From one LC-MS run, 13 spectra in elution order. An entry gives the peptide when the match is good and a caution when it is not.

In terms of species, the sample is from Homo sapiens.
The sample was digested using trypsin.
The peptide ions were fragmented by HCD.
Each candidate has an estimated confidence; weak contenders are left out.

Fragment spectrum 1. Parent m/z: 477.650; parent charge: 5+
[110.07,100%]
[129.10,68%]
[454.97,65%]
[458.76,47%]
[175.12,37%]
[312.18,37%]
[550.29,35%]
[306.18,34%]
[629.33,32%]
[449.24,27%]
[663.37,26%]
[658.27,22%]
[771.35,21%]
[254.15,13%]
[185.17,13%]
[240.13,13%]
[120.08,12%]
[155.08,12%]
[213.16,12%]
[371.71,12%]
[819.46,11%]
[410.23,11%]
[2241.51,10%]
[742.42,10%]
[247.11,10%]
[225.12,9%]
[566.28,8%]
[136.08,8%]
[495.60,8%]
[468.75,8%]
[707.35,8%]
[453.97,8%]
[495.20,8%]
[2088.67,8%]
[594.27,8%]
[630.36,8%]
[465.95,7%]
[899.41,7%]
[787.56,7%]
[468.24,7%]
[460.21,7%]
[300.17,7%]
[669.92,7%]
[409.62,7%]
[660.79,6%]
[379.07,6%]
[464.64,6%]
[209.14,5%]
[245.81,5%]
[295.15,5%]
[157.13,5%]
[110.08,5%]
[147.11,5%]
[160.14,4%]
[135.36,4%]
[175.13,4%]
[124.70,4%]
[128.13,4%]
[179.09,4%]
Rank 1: QYMHVLQHSSQKPGVLTHHR selected as M+1
Certainty: 0.60
Other contenders: Q(deam)YMHVLQHSSQKPGVLTHHR (confidence 0.15); QYMHVLQ(deam)HSSQKPGVLTHHR (confidence 0.10)
Annotation (top candidate): 110.07 [imm(H)] | 136.08 [imm(Y)] | 155.08 [internal PG] | 175.12 [y1] | 185.17 [internal VL-CO] | 213.16 [internal VL] | 225.12 [y3^2] | 254.15 [internal PGV] | 295.15 [y2-NH3] | 306.18 [y8^3] | 312.18 [y2] | 410.23 [y7^2] | 449.24 [y3] | 458.76 [y8^2] | 550.29 [y4] | 630.36 [y11^2] | 663.37 [y5] | 819.46 [y7]

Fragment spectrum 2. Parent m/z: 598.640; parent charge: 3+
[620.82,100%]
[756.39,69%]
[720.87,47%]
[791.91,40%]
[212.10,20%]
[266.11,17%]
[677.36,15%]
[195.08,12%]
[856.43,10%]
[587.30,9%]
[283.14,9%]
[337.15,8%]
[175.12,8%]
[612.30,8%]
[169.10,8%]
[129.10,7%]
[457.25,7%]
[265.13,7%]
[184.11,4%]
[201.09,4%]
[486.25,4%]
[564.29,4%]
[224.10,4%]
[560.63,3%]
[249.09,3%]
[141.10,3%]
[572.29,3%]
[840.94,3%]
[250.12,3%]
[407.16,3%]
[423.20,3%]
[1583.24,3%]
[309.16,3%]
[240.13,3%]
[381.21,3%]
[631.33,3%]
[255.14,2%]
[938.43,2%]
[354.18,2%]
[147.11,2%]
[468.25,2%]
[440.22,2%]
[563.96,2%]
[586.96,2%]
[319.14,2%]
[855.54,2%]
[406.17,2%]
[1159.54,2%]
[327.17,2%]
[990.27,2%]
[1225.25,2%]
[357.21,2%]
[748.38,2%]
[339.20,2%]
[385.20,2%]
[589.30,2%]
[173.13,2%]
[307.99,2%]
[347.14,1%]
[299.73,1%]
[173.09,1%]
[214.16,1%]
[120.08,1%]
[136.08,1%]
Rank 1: NPAASIPMRPSSQPGQR
Certainty: 0.99
Annotation: 141.10 [internal PA-CO] | 169.10 [internal PA] | 175.12 [y1] | 184.11 [a2] | 195.08 [b2-NH3] | 212.10 [b2] | 240.13 [internal PAA] | 255.14 [a3] | 265.13 [b3-H2O] | 266.11 [b3-NH3] | 283.14 [b3] | 327.17 [internal PAAS] | 337.15 [b4-NH3] | 354.18 [b4] | 385.20 [internal PMR] | 423.20 [b5-H2O] | 457.25 [y4] | 560.63 [y16^3] | 572.29 [y10^2] | 612.30 [y11-NH3^2] | 620.82 [y11^2] | 677.36 [y12^2] | 720.87 [y13^2] | 756.39 [y14^2] | 791.91 [y15^2] | 856.43 [y8]

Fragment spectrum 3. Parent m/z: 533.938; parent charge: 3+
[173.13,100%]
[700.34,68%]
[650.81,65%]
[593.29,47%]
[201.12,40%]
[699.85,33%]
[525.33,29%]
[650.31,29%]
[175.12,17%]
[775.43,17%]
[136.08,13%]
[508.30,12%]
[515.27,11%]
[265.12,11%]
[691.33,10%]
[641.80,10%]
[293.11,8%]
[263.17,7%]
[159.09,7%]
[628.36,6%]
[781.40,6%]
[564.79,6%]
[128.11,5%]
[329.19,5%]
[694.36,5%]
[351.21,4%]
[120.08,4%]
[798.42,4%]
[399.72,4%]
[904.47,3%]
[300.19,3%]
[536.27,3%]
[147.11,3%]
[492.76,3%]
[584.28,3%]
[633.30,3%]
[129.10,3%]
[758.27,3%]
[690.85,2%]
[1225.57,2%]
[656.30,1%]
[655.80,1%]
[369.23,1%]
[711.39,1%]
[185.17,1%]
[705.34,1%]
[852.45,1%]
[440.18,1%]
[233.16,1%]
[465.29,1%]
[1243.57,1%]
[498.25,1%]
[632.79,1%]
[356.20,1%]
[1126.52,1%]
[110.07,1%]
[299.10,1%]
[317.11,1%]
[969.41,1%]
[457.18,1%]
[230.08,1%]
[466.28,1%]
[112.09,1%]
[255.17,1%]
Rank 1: SIVN(deam)GGSWSGEPPRR
Certainty: 0.99
Annotation: 112.09 [imm(R-NH3)] | 159.09 [imm(W)] | 173.13 [a2] | 175.12 [y1] | 201.12 [b2] | 230.08 [internal N(deam)GG] | 263.17 [y4^2] | 300.19 [b3] | 317.11 [internal N(deam)GGS] | 351.21 [internal PPR] | 356.20 [y6^2] | 399.72 [y7^2] | 492.76 [y8^2] | 508.30 [y4-NH3] | 525.33 [y4] | 536.27 [y9^2] | 564.79 [y10^2] | 584.28 [y11-H2O^2] | 593.29 [y11^2] | 641.80 [y12-H2O^2] | 650.81 [y12^2] | 691.33 [y13-H2O^2] | 694.36 [y6-NH3] | 700.34 [y13^2] | 711.39 [y6] | 781.40 [y7-NH3] | 798.42 [y7]

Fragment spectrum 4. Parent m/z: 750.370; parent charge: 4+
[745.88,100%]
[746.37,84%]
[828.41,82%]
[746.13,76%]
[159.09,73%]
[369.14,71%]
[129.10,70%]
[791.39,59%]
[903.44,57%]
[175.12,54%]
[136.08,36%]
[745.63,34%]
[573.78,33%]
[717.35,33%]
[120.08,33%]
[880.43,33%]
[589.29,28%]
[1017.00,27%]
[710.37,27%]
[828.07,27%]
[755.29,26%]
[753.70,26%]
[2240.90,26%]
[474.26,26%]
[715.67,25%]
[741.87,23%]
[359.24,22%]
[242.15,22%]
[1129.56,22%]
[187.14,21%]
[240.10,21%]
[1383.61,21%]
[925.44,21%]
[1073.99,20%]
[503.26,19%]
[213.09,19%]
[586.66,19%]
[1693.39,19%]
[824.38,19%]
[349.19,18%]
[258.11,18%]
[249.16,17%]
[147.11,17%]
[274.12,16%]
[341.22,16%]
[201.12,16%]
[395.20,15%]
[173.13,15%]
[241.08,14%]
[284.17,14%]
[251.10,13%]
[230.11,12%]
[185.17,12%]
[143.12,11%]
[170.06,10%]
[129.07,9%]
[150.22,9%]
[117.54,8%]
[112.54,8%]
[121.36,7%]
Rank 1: QEQLQ(deam)LINNQLREEDDKWQDDLAR
Certainty: 0.30
Other contenders: QEQ(deam)LQLINNQLREEDDKWQDDLAR (confidence 0.20); QEQLQLINN(deam)QLREEDDKWQDDLAR (confidence 0.15); QEQLQLIN(deam)NQLREEDDKWQDDLAR (confidence 0.15)
The fragments leave the site open.
Annotation (top candidate): 159.09 [imm(W)] | 175.12 [y1] | 230.11 [a2] | 240.10 [b2-H2O] | 241.08 [b2-NH3] | 258.11 [b2] | 341.22 [internal LIN] | 359.24 [y3] | 369.14 [b3-NH3] | 474.26 [y4] | 573.78 [y9^2] | 589.29 [y5] | 715.67 [y17^3] | 717.35 [y6] | 903.44 [y7] | 1129.56 [y18^2]

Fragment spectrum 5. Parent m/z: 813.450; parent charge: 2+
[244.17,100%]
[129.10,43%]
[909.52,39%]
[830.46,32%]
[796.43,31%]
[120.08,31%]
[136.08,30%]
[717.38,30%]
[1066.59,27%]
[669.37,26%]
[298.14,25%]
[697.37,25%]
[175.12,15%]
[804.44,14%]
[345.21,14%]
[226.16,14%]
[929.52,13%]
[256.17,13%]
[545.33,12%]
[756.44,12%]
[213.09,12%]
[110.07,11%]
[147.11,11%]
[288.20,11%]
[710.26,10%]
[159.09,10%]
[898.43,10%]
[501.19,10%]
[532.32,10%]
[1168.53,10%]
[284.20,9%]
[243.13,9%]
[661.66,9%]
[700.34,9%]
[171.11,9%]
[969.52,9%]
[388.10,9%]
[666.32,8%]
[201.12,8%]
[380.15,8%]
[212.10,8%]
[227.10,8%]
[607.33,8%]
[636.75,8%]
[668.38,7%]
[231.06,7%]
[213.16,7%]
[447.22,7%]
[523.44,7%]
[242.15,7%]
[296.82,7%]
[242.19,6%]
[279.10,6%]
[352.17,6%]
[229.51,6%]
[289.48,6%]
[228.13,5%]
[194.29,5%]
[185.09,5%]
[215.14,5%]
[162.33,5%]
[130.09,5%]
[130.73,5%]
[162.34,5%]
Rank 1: GIIEFHVIGN(deam)SLTPK
Certainty: 0.99
Annotation: 110.07 [imm(H)] | 120.08 [imm(F)] | 129.10 [y1-H2O] | 130.09 [y1-NH3] | 147.11 [y1] | 171.11 [b2] | 201.12 [internal SL] | 213.16 [internal VI] | 215.14 [internal LT] | 226.16 [y2-H2O] | 243.13 [internal IE] | 244.17 [y2] | 284.20 [b3] | 345.21 [y3] | 545.33 [y5] | 607.33 [y11^2] | 669.37 [a6] | 697.37 [b6] | 717.38 [y7] | 796.43 [b7] | 804.44 [prec-H2O^2] | 830.46 [y8] | 909.52 [b8] | 929.52 [y9] | 1066.59 [y10]

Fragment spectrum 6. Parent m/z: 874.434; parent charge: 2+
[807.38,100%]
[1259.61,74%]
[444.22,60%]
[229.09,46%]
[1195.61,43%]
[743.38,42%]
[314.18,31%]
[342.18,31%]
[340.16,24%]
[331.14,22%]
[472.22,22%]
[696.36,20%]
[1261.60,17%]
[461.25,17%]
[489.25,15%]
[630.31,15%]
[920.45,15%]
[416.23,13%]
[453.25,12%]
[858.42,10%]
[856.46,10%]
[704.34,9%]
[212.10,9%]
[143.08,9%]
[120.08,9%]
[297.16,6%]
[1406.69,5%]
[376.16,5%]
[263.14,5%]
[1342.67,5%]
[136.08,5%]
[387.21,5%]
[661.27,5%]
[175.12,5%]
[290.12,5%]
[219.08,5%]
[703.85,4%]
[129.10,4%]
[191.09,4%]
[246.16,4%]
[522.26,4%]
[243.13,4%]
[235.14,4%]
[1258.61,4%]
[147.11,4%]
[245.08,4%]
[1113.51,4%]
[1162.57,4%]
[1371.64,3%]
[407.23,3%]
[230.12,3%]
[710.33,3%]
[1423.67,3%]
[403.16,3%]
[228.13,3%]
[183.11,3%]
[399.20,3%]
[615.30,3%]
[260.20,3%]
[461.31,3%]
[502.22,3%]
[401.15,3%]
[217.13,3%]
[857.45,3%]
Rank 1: GGNLFPNQLPGMDM(ox)IK
Certainty: 0.99
Annotation: 120.08 [imm(F)] | 129.10 [y1-H2O] | 147.11 [y1] | 212.10 [internal PN] | 228.13 [internal NL] | 229.09 [b3] | 260.20 [y2] | 314.18 [a4] | 340.16 [internal PNQ] | 342.18 [b4] | 401.15 [internal PGMD] | 407.23 [y3] | 453.25 [internal PNQL] | 461.25 [a5] | 472.22 [b5-NH3] | 489.25 [b5] | 522.26 [y4] | 630.31 [y11^2] | 661.27 [internal PGMDM(ox)I] | 703.85 [y12^2] | 710.33 [y6] | 743.38 [y7-CH4SO] | 807.38 [y7] | 856.46 [y8-CH4SO] | 920.45 [y8] | 1162.57 [y10] | 1195.61 [y11-CH4SO] | 1259.61 [y11] | 1406.69 [y12]

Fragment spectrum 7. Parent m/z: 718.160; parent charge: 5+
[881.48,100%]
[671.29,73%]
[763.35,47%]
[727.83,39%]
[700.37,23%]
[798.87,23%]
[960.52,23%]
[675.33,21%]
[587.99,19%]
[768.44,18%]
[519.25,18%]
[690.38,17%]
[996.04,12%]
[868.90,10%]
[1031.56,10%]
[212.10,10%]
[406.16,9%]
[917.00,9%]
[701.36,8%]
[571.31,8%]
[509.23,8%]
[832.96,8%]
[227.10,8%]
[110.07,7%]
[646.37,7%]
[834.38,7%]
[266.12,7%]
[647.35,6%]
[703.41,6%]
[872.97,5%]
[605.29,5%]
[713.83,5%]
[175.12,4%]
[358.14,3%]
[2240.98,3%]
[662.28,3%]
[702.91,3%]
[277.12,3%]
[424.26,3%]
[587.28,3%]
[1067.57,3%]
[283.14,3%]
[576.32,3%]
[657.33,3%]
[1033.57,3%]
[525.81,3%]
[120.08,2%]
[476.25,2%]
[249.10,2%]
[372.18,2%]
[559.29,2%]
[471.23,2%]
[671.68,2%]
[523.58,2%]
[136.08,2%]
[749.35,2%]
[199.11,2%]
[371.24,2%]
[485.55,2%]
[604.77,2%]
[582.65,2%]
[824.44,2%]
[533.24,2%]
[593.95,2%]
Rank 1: HQLEREDSGSSDIAAASAPEMLIQHSLWRPVR
Certainty: 0.90
Annotation: 110.07 [imm(H)] | 175.12 [y1] | 199.11 [internal PE-CO] | 227.10 [internal PE] | 249.10 [b2-NH3] | 266.12 [b2] | 358.14 [internal PEM] | 371.24 [y3] | 471.23 [internal PEML] | 485.55 [b13^3] | 509.23 [b14^3] | 525.81 [y8^2] | 587.99 [y14^3] | 604.77 [b11-H2O^2] | 646.37 [y10^2] | 662.28 [b12-H2O^2] | 671.29 [b12^2] | 702.91 [y11^2] | 727.83 [b13^2] | 763.35 [b14^2] | 768.44 [y12^2] | 798.87 [b15^2] | 824.44 [y13-NH3^2] | 832.96 [y13^2] | 834.38 [b16^2] | 868.90 [b17-H2O^2] | 872.97 [y14-NH3^2] | 881.48 [y14^2] | 917.00 [y15^2] | 960.52 [y16^2] | 996.04 [y17^2] | 1031.56 [y18^2] | 1033.57 [y8-NH3]

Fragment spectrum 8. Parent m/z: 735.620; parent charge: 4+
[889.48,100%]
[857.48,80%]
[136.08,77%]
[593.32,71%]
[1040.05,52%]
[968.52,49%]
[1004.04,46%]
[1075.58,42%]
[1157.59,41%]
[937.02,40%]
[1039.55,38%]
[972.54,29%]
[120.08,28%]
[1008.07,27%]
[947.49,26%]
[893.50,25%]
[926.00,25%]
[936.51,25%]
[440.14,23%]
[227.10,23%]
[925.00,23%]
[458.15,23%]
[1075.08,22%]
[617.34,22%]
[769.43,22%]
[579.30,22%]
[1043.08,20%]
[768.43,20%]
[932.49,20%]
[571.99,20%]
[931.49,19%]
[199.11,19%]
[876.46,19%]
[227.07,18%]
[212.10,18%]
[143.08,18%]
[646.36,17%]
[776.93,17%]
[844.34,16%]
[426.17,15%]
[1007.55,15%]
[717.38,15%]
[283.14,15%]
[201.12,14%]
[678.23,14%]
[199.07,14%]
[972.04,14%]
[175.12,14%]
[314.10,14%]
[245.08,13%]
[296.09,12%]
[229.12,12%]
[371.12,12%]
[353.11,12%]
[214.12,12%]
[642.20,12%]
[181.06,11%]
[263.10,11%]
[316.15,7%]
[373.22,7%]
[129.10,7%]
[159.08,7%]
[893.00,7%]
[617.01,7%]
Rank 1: EDSGSSDIAAASAPEM(ox)LIQHSLWRPVR
Certainty: 0.90
Annotation: 175.12 [y1] | 214.12 [internal AAA] | 227.07 [b2-H2O] | 245.08 [b2] | 314.10 [b3-H2O] | 316.15 [internal SDI] | 371.12 [b4-H2O] | 458.15 [b5-H2O] | 593.32 [y14^3] | 617.01 [y15^3] | 678.23 [b7] | 844.34 [b9-H2O] | 857.48 [y14-CH4SO^2] | 889.48 [y14^2] | 893.00 [y15-CH4SO^2] | 925.00 [y15^2] | 936.51 [y16-CH4SO^2] | 937.02 [y16-CH4SO^2 isotope] | 968.52 [y16^2] | 972.04 [y17-CH4SO^2] | 972.54 [y17-CH4SO^2 isotope] | 1004.04 [y17^2] | 1007.55 [y18-CH4SO^2] | 1039.55 [y18^2] | 1040.05 [y18^2 isotope] | 1043.08 [y19-CH4SO^2] | 1075.08 [y19^2] | 1075.58 [y19^2 isotope]

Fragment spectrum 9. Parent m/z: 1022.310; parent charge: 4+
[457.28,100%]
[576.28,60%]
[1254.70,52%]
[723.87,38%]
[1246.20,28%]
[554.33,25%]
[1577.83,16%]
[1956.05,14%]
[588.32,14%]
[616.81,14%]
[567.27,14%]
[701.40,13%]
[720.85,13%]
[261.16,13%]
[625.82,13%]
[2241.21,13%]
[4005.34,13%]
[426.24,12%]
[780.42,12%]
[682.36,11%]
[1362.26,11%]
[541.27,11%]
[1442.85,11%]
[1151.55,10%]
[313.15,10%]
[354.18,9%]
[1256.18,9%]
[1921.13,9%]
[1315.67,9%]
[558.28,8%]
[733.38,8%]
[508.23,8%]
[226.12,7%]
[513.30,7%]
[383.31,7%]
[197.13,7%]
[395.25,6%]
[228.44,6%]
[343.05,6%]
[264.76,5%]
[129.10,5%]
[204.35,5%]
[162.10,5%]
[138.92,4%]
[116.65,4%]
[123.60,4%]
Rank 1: IHSSQSSPQQAVLTIPSQLKPLSVNTSGGVQTILMPVNK selected as M+1
Certainty: 0.50
Annotation: 129.10 [y1-H2O] | 197.13 [internal PV] | 226.12 [internal PQ] | 261.16 [y2] | 313.15 [internal SPQ] | 354.18 [internal PQQ] | 426.24 [internal IPSQ] | 457.28 [y4] | 513.30 [y9-H2O^2] | 554.33 [internal PSQLK] | 567.27 [b11-H2O^2] | 576.28 [b11^2] | 588.32 [y5] | 616.81 [b12-H2O^2] | 625.82 [b12^2] | 682.36 [b13^2] | 701.40 [y6] | 723.87 [b14-H2O^2] | 780.42 [b15-H2O^2] | 1151.55 [b11] | 1246.20 [y24-NH3^2] | 1254.70 [y24^2] | 1577.83 [b15]

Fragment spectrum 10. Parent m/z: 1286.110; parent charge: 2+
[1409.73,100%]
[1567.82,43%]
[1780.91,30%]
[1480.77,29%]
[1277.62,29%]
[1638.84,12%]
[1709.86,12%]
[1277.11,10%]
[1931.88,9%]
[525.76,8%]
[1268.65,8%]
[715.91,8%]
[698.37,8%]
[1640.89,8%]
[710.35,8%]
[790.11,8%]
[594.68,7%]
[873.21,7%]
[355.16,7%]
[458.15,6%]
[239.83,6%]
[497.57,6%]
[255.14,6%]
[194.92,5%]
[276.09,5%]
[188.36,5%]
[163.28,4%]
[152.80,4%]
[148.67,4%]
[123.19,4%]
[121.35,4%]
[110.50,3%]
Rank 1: EDSGSSDIAAASAPEMLIQHSLWR
Certainty: 0.90
Annotation: 458.15 [b5-H2O] | 698.37 [y5] | 1277.11 [prec-H2O^2] | 1277.62 [prec-H2O^2 isotope] | 1409.73 [y11] | 1480.77 [y12] | 1567.82 [y13] | 1638.84 [y14] | 1709.86 [y15] | 1780.91 [y16]

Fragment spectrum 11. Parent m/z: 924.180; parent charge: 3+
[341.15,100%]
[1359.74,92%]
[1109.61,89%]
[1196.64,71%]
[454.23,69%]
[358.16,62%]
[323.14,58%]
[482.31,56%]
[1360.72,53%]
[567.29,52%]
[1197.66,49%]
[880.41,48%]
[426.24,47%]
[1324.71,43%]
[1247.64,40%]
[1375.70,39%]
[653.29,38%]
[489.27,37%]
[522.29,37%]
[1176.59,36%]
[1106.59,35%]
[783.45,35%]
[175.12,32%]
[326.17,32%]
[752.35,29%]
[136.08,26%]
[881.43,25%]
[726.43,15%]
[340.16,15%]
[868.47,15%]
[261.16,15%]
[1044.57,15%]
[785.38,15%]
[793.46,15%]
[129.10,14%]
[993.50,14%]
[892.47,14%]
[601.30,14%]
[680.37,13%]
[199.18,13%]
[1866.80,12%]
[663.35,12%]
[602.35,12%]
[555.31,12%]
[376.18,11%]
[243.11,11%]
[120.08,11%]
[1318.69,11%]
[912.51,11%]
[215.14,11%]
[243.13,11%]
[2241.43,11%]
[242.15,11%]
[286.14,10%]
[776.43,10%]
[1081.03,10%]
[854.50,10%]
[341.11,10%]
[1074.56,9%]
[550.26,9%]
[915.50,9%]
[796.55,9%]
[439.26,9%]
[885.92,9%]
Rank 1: LLPNQNLPLDITLQSPTGAGPFPPIR selected as M+1
Certainty: 0.80
Other contenders: LLPNQNLPLDITLQ(deam)SPTGAGPFPPIR (confidence 0.05)
Annotation (top candidate): 120.08 [imm(F)] | 175.12 [y1] | 199.18 [a2] | 286.14 [internal SPT] | 326.17 [internal PLD] | 340.16 [internal PNQ] | 426.24 [internal LQSP] | 439.26 [internal LPLD] | 482.31 [y4] | 555.31 [y11^2] | 567.29 [internal PNQNL] | 663.35 [b6-NH3] | 680.37 [b6] | 726.43 [y6] | 776.43 [b7-NH3] | 783.45 [y7] | 793.46 [b7] | 854.50 [y8] | 1109.61 [y11] | 1196.64 [y12] | 1324.71 [y13]

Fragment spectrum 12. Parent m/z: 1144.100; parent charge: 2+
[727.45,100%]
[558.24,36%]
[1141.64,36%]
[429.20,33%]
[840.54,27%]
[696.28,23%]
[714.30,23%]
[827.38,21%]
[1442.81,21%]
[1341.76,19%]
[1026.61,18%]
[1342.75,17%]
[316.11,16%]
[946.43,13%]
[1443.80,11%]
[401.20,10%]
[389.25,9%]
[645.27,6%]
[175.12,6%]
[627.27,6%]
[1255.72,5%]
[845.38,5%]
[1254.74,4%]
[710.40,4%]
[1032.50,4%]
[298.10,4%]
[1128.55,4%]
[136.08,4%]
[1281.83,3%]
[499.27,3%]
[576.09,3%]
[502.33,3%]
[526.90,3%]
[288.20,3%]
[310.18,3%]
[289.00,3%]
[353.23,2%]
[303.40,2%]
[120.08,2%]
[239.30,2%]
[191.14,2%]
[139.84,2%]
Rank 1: (ac)-ASDLESSLTSIDWLPQLTLR
Certainty: 0.99
Annotation: 175.12 [y1] | 288.20 [y2] | 298.10 [b3-H2O] | 316.11 [b3] | 389.25 [y3] | 401.20 [a4] | 429.20 [b4] | 502.33 [y4] | 558.24 [b5] | 627.27 [b6-H2O] | 645.27 [b6] | 714.30 [b7-H2O] | 727.45 [y6] | 827.38 [b8-H2O] | 840.54 [y7] | 845.38 [b8] | 946.43 [b9] | 1026.61 [y8] | 1128.55 [b11-H2O] | 1141.64 [y9] | 1254.74 [y10] | 1341.76 [y11] | 1442.81 [y12]

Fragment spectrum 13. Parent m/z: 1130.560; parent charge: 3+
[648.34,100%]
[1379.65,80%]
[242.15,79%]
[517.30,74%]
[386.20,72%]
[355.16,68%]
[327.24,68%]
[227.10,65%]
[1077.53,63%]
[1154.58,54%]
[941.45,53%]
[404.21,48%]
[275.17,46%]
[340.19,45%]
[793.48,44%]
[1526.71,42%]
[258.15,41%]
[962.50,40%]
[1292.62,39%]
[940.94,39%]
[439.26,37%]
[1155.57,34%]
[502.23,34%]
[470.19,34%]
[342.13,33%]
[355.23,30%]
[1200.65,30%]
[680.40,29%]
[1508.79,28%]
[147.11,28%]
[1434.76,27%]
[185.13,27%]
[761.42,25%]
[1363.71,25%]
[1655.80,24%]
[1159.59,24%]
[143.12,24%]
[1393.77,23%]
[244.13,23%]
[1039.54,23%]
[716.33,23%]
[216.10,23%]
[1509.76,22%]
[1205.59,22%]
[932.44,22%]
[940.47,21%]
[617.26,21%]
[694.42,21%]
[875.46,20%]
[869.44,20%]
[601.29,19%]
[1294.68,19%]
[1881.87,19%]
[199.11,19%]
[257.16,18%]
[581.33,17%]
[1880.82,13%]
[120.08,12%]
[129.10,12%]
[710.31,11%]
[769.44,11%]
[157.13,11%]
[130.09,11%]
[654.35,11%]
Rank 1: ALGIPELVSQSQAVDPEQFSSQDSNIMLEQK selected as M+1
Certainty: 0.90
Annotation: 120.08 [imm(F)] | 129.10 [y1-H2O] | 130.09 [y1-NH3] | 147.11 [y1] | 157.13 [a2] | 185.13 [b2] | 199.11 [internal PE-CO] | 216.10 [internal SQ] | 227.10 [internal PE] | 242.15 [b3] | 257.16 [y2-H2O] | 258.15 [y2-NH3] | 275.17 [y2] | 327.24 [a4] | 340.19 [internal IPE] | 342.13 [internal DPE] | 355.16 [internal PEQ] | 355.23 [b4] | 386.20 [y3-H2O] | 404.21 [y3] | 439.26 [internal PELV] | 470.19 [internal DPEQ] | 502.23 [internal PEQF] | 517.30 [y4] | 581.33 [b6] | 648.34 [y5] | 654.35 [internal PELVSQ] | 694.42 [b7] | 761.42 [y6] | 793.48 [b8] | 875.46 [y7] | 940.94 [y16^2] | 962.50 [y8] | 1077.53 [y9] | 1205.59 [y10] | 1292.62 [y11] | 1379.65 [y12] | 1393.77 [b14] | 1508.79 [b15] | 1526.71 [y13]